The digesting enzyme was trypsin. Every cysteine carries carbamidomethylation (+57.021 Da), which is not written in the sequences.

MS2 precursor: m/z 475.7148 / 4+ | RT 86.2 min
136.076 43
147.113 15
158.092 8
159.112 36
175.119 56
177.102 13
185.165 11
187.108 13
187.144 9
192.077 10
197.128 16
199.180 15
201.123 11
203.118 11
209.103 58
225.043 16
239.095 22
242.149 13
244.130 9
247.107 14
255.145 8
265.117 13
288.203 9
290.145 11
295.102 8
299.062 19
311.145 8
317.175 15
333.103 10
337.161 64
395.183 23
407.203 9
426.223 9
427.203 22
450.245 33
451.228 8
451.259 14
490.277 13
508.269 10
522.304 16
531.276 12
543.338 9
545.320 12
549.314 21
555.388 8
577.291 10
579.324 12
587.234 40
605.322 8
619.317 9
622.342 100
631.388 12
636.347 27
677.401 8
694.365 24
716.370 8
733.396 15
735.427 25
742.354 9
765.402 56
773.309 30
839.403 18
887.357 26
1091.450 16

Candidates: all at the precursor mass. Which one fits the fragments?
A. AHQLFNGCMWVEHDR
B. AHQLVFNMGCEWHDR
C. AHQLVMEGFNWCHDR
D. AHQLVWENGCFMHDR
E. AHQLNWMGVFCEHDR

Choice C (AHQLVMEGFNWCHDR).

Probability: 99%
Peaks accounted for:
175.12: y1
290.15: y2
427.20: y3
587.23: y4
773.31: y5
887.36: y6
1091.45: y8
209.10: b2
337.16: b3
450.25: b4
549.31: b5
158.09: y1-17